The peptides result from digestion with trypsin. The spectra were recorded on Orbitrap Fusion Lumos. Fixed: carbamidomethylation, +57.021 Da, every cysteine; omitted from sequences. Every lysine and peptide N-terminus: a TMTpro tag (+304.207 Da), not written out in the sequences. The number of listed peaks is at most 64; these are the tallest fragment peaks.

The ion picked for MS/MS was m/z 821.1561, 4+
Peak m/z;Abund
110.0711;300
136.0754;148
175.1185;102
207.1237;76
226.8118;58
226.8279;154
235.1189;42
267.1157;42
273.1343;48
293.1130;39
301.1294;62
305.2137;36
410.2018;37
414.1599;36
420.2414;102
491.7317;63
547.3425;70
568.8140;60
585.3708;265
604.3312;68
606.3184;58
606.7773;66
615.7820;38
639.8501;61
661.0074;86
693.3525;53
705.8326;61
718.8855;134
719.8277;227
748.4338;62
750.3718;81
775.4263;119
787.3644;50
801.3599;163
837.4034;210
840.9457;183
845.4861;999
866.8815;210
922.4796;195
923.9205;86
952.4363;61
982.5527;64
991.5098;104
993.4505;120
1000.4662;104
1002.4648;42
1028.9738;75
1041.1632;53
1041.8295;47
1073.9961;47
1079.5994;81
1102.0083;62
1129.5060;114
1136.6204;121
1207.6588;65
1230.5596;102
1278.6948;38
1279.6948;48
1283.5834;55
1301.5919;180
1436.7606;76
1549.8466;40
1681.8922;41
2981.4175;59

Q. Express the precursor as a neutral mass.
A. M = (m/z − 1.00728) × 4 = 3280.595 Da.

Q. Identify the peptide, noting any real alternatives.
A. DWSGSYETAHYMLGTAAGPHPYPTIVR
ID confidence: 99%

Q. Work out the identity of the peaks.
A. {"y7": 845.4861, "imm. H": 110.0711, "y5": 585.3708, "b10 2+": 719.8277, "b12 2+": 866.8815, "b5": 837.4034, "y17 2+": 922.4796, "y16 2+": 840.9457, "b9": 1301.5919, "b11 2+": 801.3599, "imm. Y": 136.0754, "y14 2+": 718.8855, "y10": 1136.6204, "b15-H2O 2+": 993.4505, "y15 2+": 775.4263, "b7": 1129.5060, "b6": 1000.4662, "b1": 420.2414, "y1": 175.1185, "b8": 1230.5596, "y18 3+": 661.0074, "y9": 1079.5994, "b4": 750.3718, "y14": 1436.7606, "PH-CO internal": 207.1237, "b16-H2O 2+": 1028.9738, "y11 2+": 604.3312, "y11": 1207.6588, "y8": 982.5527, "HY internal": 301.1294, "y6": 748.4338, "b18 2+": 1102.0083, "y12 2+": 639.8501, "y10 2+": 568.8140, "b2": 606.3184, "b9-H2O": 1283.5834, "b3": 693.3525, "HY-CO internal": 273.1343, "y12 13C": 1279.6948, "b15 2+": 1002.4648, "PH internal": 235.1189, "y15": 1549.8466, "YE internal": 293.1130, "y12": 1278.6948, "tag ion": 305.2137}

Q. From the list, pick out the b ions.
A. b1, b2, b3, b4, b5, b6, b7, b8, b9, b10, b11, b12, b15 and b18.

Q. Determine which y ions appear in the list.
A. y1, y5, y6, y7, y8, y9, y10, y11, y12, y14, y15, y16, y17 and y18.

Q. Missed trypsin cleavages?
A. Zero missed sites.

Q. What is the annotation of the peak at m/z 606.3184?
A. At m/z 606.3184: b2, corresponding to the first 2 residues (DW), charge 1+.